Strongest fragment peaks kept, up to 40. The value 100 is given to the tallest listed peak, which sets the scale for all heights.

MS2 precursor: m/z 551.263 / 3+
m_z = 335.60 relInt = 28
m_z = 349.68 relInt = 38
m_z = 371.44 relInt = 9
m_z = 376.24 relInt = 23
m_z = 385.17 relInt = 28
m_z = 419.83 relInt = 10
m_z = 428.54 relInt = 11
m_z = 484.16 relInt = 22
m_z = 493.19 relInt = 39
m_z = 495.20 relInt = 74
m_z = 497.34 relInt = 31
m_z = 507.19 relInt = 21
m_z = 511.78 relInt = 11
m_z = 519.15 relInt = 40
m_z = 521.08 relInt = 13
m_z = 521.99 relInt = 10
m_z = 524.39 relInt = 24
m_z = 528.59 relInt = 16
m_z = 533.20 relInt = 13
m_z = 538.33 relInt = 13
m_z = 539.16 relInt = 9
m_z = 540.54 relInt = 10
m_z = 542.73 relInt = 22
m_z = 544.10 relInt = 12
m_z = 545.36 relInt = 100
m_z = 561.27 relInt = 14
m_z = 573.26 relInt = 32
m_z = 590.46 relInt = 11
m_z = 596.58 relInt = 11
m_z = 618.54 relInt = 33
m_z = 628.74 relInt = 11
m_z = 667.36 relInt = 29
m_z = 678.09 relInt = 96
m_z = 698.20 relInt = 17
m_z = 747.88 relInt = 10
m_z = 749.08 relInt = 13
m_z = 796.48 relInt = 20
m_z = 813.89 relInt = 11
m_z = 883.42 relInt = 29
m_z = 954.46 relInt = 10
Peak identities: 376.24 is y1 +K[+229.1629], 507.19 is y2 +M, 667.36 is y3 +C[+57.0215], 796.48 is y4 +E, 883.42 is y5 +S, 954.46 is y6 +A, 561.27 is b3 +[+229.1629]-C[+57.0215]NG, 698.20 is b4 +H, 349.68 is b4^2+, 385.17 is b5^2+ +A, 493.19 is b7^2+ +SE, 573.26 is b8^2+ +C[+57.0215], 419.83 is b6-H2O^2+, 484.16 is b7-H2O^2+, 533.20 is a3, 545.36 is precursor-H2O^3+
Matches: {"[+229.1629]-C[+57.0215]NGHASEC[+57.0215]MK[+229.1629]": "very high, 99%"}
Mods: a TMT 6/10/11-plex tag on the N-terminus, carbamidomethylation on C1, carbamidomethylation on C8 and a TMT 6/10/11-plex tag on K10; Formula: C60[13C]8H112N18[15N]2O21S3; Calculated mass: 1650.7682 Da; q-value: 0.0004; Organism: Homo sapiens; Stretches of unproven order: C1-G3

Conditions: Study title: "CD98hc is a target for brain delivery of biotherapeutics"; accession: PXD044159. Sample organism: Homo sapiens. Digestion of the proteins employed trypsin. The instrument was Orbitrap Fusion, and the fragmentation method was CID. Fragment m/z values are accurate only to about 0.5.